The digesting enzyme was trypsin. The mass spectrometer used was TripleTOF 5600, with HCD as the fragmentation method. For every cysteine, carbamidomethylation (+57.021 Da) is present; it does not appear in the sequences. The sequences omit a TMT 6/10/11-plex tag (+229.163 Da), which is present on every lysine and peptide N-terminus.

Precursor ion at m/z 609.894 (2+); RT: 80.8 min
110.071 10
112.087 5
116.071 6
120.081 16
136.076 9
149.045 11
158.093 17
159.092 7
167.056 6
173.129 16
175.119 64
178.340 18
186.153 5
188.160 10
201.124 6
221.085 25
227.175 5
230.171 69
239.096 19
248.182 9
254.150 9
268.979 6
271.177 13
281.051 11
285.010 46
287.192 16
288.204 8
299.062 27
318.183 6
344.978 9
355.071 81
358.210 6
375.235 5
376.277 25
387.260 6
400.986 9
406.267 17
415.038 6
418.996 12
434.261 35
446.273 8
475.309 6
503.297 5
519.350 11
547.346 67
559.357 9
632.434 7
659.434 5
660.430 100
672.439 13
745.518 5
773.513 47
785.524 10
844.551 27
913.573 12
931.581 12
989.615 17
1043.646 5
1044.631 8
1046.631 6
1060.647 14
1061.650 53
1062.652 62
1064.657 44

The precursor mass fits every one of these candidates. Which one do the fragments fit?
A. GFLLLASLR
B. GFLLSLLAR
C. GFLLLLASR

A
In terms of matched b and y ions, the counts are 14 for A, 8 for B and 10 for C.

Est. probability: 99%
Labelled peaks: 175.119 -> y1 +R | 288.204 -> y2 +L | 375.235 -> y3 +S | 446.273 -> y4 +A | 559.357 -> y5 +L | 672.439 -> y6 +L | 785.524 -> y7 +L | 287.192 -> b1 +G | 434.261 -> b2 +F | 547.346 -> b3 +L | 660.430 -> b4 +L | 773.513 -> b5 +L | 844.551 -> b6 +A | 931.581 -> b7 +S | 158.093 -> y1-NH3 | 271.177 -> y2-NH3 | 358.210 -> y3-NH3 | 913.573 -> b7-H2O | 406.267 -> a2 | 519.350 -> a3 | 632.434 -> a4 | 745.518 -> a5 | 173.129 -> SL-CO internal | 201.124 -> SL internal | 227.175 -> LL internal | 112.087 -> Imm-R-NH3 | 120.081 -> Imm-F | 230.171 -> cleaved tag